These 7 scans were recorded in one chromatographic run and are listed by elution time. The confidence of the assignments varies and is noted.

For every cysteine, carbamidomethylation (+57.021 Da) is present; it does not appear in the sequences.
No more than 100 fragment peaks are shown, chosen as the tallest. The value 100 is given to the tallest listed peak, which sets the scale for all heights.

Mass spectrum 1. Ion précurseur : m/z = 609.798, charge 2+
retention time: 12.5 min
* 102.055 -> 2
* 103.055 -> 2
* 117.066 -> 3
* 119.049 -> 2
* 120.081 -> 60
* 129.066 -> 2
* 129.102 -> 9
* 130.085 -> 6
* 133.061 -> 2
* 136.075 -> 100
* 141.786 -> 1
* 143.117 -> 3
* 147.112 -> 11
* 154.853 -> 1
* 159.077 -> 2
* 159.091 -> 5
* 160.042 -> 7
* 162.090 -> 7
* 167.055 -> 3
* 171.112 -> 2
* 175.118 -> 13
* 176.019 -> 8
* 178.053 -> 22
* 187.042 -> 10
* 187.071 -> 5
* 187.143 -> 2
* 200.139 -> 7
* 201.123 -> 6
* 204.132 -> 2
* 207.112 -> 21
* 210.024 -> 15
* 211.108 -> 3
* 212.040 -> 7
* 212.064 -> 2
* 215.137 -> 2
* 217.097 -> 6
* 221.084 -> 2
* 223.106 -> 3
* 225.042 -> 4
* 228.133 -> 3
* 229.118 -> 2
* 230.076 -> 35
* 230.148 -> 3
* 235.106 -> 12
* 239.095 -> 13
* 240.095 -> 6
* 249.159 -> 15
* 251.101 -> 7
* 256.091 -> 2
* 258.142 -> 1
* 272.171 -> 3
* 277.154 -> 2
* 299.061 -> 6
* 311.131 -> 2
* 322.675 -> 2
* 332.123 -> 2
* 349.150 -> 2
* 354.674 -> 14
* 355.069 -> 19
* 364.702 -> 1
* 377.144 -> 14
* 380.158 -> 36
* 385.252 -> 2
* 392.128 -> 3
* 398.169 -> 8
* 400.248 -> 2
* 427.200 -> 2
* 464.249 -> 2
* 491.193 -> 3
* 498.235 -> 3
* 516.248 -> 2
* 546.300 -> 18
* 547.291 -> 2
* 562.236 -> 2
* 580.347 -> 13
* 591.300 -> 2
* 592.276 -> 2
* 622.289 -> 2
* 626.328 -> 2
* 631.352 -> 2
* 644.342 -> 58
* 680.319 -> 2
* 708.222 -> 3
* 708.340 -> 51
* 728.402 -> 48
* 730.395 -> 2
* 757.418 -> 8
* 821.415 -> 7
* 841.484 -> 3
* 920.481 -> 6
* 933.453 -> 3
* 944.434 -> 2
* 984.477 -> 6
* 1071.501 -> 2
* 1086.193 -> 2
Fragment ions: 136.075 imm(Y); 120.081 imm(F); 644.342 y6-CH4SO; 708.340 y6; 380.158 b3-H2O; 207.112 a2; 249.159 internal YL-CO; 354.674 y6(2+); 235.106 b2; 147.112 y1; 129.102 y1-H2O; 757.418 y7-CH4SO; 398.169 b3; 251.101 internal SY; 200.139 y2-H2O; 821.415 y7; 130.085 y1-NH3; 920.481 y8-CH4SO; 217.097 b2-H2O; 984.477 y8; 201.123 y2-NH3; 143.117 internal VA-CO; 491.193 internal PM[+15.9949]M[+15.9949]V; 223.106 internal SY-CO; 392.128 internal PM[+15.9949]M[+15.9949]; 277.154 internal YL; 562.236 internal PM[+15.9949]M[+15.9949]VA; 322.675 y6-CH4SO(2+); 1071.501 y9; 547.291 y5-CH4SO; 464.249 y4; 171.112 internal VA
Interpretation: FSYLPM[+15.9949]M[+15.9949]VAK
Match confidence: 80%
Alternatives: none

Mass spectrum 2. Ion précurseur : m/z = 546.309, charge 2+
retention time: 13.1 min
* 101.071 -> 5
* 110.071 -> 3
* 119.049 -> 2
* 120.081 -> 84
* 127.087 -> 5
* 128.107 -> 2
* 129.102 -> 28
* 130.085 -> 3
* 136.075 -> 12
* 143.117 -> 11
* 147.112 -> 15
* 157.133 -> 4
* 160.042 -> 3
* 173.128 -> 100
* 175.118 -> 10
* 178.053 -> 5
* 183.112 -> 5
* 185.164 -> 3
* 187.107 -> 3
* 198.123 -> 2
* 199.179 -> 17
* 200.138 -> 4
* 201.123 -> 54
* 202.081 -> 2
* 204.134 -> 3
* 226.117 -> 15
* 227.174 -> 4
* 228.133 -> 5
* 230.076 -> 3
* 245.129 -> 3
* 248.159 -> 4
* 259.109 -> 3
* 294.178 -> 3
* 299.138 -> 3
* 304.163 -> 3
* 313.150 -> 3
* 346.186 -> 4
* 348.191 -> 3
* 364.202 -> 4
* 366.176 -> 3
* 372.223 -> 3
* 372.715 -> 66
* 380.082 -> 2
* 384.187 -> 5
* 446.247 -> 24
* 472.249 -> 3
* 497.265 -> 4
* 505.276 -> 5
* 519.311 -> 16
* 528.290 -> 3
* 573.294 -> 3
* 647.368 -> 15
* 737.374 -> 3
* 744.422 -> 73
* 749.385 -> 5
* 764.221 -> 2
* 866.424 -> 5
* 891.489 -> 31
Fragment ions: 173.128 a2; 120.081 imm(F); 744.422 y7; 372.715 y7(2+); 201.123 b2; 891.489 y8; 129.102 y1-H2O; 446.247 y8(2+); 519.311 y5; 226.117 internal PQ; 647.368 y6; 147.112 y1; 384.187 internal PQSA; 101.071 imm(Q); 183.112 b2-H2O; 364.202 y7-NH3(2+); 248.159 y2; 348.191 b3; 245.129 internal FP; 313.150 internal PQS; 573.294 b5; 130.085 y1-NH3; 198.123 internal PQ-CO
Interpretation: SIFPQSALTK
Match confidence: 90%
Alternatives: none
Explained intensity: 78% | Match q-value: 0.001 | Stretches of unproven order: S1-I2, S6-L8

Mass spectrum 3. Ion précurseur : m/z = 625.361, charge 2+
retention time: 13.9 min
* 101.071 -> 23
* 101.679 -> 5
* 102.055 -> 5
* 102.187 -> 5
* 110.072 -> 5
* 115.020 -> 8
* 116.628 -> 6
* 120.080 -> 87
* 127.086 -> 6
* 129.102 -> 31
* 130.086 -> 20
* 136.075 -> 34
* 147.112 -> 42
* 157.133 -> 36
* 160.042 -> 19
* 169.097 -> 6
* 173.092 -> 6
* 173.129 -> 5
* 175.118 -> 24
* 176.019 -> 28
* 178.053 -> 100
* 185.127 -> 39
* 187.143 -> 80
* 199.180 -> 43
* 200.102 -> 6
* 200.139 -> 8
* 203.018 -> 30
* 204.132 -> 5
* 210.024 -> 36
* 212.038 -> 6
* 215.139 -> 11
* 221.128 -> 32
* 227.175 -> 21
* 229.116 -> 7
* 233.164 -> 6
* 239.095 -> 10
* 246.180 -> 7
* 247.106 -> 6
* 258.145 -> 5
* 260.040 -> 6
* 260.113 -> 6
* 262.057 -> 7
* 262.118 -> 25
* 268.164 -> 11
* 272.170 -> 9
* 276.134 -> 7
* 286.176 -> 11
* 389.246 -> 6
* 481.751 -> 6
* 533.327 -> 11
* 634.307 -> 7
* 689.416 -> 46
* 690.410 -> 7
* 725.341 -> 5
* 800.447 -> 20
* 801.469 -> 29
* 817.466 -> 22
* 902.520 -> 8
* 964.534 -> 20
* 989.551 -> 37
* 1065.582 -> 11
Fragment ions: 120.080 imm(F); 689.416 y7; 147.112 y1; 185.127 b2; 157.133 a2; 129.102 y1-H2O; 101.071 imm(Q); 817.466 y8; 130.086 y1-NH3; 964.534 y9; 800.447 y8-NH3; 268.164 b3-H2O; 286.176 b3; 1065.582 y10; 533.327 y5; 246.180 y2; 258.145 internal GVT
Interpretation: LATFQGVTSVVK
Match confidence: 98%
Alternatives: none
Explained intensity: 37% | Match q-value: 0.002 | Stretches of unproven order: L1-A2, G6-V7, T8-V10

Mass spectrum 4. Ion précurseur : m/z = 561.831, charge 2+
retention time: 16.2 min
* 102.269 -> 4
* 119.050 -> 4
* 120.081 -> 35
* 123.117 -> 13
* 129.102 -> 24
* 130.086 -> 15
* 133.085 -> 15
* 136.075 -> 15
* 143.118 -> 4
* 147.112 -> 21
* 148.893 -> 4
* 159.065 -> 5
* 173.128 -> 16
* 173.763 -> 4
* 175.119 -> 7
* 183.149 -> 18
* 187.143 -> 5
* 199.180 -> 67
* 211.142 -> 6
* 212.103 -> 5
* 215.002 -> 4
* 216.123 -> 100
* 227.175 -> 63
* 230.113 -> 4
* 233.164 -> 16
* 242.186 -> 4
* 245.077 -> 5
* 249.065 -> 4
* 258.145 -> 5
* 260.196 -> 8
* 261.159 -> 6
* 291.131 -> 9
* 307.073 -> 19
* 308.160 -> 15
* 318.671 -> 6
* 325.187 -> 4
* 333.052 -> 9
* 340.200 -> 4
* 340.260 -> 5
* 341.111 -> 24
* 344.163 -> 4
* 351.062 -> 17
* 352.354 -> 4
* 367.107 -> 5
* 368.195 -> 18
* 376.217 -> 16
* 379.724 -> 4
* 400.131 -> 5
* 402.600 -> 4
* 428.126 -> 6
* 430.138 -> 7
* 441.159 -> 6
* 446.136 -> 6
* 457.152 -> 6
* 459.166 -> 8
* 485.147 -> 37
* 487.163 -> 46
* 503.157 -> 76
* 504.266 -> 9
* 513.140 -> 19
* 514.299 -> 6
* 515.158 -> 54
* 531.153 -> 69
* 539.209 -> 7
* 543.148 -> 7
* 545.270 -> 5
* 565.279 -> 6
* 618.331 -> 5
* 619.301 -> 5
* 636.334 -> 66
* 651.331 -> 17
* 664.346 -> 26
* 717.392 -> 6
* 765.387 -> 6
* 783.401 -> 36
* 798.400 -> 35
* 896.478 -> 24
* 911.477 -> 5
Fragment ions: 199.180 a2; 636.334 y5; 227.175 b2; 783.401 y6; 120.081 imm(F); 129.102 y1-H2O; 896.478 y7; 147.112 y1; 376.217 y3; 136.075 imm(Y); 130.086 y1-NH3; 765.387 y6-H2O; 318.671 y5(2+); 619.301 y5-NH3; 340.260 b3; 258.145 y2-NH3
Interpretation: LLIFPYTQK
Match confidence: 75%
Alternatives: none

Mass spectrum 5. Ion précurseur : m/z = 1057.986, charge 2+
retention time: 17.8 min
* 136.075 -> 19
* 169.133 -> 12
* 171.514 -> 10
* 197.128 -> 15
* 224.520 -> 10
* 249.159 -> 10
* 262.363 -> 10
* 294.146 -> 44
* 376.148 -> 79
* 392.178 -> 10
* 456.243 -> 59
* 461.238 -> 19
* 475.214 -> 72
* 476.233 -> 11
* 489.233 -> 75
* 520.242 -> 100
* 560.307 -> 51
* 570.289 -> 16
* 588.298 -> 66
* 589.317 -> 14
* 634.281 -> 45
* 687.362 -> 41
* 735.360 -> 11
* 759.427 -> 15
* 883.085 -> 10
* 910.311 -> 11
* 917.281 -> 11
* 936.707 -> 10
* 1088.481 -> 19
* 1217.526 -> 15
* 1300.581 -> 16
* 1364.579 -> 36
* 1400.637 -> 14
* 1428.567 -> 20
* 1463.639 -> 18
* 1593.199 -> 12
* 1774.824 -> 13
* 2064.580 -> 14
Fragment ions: 520.242 y4; 376.148 internal PYD; 489.233 internal PYDI; 475.214 b4; 588.298 b5; 456.243 y4-CH4SO; 560.307 a5; 634.281 y5; 294.146 y2; 687.362 b6; 136.075 imm(Y); 1088.481 y9-CH4SO; 570.289 b5-H2O; 197.128 b2; 1217.526 y10-CH4SO; 169.133 a2; 392.178 internal YDI
Interpretation: VPYDIVFEM[+15.9949]EEINPEM[+15.9949]K
Match confidence: 90%
Alternatives: none
Explained intensity: 72% | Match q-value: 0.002 | Stretches of unproven order: V1-P2, Y3-D4, F7-I12, P14-E15, M16-K17

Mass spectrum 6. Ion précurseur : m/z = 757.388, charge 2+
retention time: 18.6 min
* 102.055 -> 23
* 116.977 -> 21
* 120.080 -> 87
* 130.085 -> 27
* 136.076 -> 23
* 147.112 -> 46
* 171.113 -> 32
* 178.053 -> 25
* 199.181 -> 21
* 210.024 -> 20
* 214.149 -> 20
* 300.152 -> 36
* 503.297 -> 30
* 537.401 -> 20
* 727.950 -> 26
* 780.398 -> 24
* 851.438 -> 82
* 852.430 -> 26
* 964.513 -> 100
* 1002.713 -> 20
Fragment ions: 964.513 y8; 851.438 y7; 147.112 y1; 300.152 b3; 171.113 b2; 503.297 y4; 130.085 y1-NH3; 780.398 y6; 102.055 imm(E); 136.076 imm(Y)
Interpretation: LGESYIANYWGIK
Match confidence: 99%
Alternatives: none
Explained intensity: 60% | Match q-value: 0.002 | Stretches of unproven order: L1-G2, S4-Y5, N8-Y9, W10-I12

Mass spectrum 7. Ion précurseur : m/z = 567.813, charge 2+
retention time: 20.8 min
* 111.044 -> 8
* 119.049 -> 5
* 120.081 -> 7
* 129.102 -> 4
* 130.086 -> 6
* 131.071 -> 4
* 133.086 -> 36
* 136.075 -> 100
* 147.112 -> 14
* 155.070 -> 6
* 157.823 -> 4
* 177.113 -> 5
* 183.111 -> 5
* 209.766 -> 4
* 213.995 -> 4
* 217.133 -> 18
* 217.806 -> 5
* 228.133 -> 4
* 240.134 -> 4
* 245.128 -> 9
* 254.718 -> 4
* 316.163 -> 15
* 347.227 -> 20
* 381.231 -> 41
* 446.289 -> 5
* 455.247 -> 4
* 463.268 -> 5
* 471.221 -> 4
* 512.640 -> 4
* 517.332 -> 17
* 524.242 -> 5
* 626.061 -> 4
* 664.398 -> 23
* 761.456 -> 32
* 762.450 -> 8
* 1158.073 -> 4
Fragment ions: 136.075 imm(Y); 381.231 y7(2+); 761.456 y7; 664.398 y6; 347.227 y3; 217.133 internal PF-CO; 517.332 y5; 316.163 internal PFA; 147.112 y1; 245.128 internal PF; 120.081 imm(F); 130.086 y1-NH3; 183.111 a2; 129.102 y1-H2O; 471.221 b4
Interpretation: [-17.0265]-QVYPFAVSLK
Match confidence: 95%
Alternatives: none
Explained intensity: 71% | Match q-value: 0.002 | Stretches of unproven order: Q1-Y3, A6-V7, S8-L9

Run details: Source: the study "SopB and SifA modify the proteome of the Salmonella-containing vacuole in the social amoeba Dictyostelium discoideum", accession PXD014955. Organisms in this study: Dictyostelium discoideum and Salmonella enterica subsp. enterica serovar Typhimurium str. 14028S. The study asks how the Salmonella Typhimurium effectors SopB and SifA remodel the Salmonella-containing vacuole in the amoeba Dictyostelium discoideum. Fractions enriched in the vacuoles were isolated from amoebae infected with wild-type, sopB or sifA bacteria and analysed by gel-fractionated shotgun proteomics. Vacuole-enriched fractions run on NuPAGE 4-12% gel, each lane cut into 10 slices, reduced, alkylated, in-gel trypsin digestion, C18 desalting; nano-LC (EASY-nLC 1000, 15 cm C18, 30 min gradient) on Q Exactive Plus, DDA top-10 HCD. Conditions of this sample: fraction: gel slice 1. Protein cleavage by trypsin. Fragmentation by HCD.